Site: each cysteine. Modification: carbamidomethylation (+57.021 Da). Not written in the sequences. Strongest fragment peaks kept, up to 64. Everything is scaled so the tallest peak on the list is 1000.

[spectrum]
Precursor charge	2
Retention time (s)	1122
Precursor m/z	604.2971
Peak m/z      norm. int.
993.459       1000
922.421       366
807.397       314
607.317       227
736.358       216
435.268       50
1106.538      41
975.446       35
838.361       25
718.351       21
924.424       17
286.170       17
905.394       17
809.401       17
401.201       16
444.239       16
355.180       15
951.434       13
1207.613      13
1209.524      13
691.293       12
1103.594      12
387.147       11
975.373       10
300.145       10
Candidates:
1. TIADAEGDIFR	0.99
Modified residues: none
Calculated mass: 1206.5881 Da
Matched intensity: 92%
Bond coverage: 7 of 10
Precursor neutral mass: 1206.580 Da
Order taken from the database: G7-D8, I9-R11
Fragment annotation: ADAE internal (387.147); b4 (401.201); y3 (435.268); y5 (607.317); y6-H2O (718.351); y6 (736.358); y7 (807.397); y8-NH3 (905.394); y8 (922.421); y9-H2O (975.446); y9 (993.459); y10 (1106.538)

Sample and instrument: Cleavage enzyme: trypsin. Source instrument: timsTOF Pro.